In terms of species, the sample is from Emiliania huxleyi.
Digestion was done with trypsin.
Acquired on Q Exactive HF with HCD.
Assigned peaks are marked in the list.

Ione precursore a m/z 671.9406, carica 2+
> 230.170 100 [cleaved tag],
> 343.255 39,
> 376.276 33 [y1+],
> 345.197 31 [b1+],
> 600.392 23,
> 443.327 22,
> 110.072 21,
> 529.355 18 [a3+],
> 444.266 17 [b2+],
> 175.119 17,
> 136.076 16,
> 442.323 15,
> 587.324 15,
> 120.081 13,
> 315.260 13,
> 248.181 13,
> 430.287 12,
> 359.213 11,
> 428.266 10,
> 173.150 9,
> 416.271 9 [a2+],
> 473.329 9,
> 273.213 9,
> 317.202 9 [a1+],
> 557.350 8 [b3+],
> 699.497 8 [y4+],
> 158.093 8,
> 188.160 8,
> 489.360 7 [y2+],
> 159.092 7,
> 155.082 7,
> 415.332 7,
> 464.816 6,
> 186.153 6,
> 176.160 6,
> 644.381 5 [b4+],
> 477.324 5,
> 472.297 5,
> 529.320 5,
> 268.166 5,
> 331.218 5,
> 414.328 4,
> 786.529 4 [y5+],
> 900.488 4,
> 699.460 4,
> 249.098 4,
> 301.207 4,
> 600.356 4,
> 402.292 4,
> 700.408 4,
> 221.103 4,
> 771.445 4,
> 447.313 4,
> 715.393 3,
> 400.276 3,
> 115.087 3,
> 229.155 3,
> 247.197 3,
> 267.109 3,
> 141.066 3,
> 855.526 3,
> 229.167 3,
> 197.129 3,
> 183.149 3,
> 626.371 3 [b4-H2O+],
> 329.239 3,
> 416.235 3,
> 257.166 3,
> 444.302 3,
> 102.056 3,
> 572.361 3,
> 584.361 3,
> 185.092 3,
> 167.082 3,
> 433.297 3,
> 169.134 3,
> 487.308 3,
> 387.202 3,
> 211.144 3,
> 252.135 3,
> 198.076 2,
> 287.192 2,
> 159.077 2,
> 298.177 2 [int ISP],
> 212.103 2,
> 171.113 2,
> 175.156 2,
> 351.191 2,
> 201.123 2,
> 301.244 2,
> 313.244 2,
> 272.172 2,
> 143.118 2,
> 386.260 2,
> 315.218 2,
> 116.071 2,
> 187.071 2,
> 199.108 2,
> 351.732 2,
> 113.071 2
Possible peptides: {"[+229.1629]-DVISPLLK[+229.1629]": "very strong, 98%"}
Mods: a TMT 6/10/11-plex tag on the N-terminus and a TMT 6/10/11-plex tag on K8 | Calculated mass: 1341.8637 Da | Precursor error: +2.2 ppm | Share of listed intensity explained: 33% | Observed mass: 1341.867 Da | Residues the ladder does not order: P5-L6